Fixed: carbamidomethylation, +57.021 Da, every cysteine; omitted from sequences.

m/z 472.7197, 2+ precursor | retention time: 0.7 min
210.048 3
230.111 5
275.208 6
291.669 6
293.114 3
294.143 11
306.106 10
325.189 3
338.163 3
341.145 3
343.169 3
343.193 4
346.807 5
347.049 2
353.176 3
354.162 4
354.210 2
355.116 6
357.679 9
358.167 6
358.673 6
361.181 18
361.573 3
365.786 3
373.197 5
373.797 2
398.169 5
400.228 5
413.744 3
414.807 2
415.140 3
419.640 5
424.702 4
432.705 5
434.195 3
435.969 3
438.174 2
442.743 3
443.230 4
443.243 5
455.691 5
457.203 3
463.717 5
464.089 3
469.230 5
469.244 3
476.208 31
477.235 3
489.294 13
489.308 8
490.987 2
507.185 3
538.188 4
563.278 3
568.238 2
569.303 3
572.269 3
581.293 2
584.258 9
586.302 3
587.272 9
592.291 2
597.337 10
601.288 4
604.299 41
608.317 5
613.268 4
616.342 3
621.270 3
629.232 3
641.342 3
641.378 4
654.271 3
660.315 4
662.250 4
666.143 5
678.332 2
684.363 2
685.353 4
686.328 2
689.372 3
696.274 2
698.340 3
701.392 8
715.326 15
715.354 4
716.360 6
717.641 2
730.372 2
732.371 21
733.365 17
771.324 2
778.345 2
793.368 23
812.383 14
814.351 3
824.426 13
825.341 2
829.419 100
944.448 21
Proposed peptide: DPQKDADR, probable
Formula: C37H61N13O16 | Error: -11.7 ppm | Intensity explained: 45% | Protein match: Ubiquinol-cytochrome c reductase iron-sulfur subunit (CCNA_00505, A0A0H3C5K1) | Taxon: Caulobacter vibrioides
Assignments:
294.143 y5-17^2
341.145 b3
343.169 y3-18
354.210 internal-PQK
357.679 y6-18^2
358.167 y6-17^2
361.181 y3
463.717 precursor-18^2
469.244 b4
476.208 y4
584.258 b5
586.302 y5-18
587.272 y5-17
604.299 y5
715.326 y6-17
732.371 y6
812.383 y7-17
829.419 y7

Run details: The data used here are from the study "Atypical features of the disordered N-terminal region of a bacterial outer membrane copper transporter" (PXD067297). Source species: Caulobacter vibrioides NA1000. Experimental condition: strain: NA1000; medium: PYE. Digestion: trypsin. The instrument was timsTOF Pro.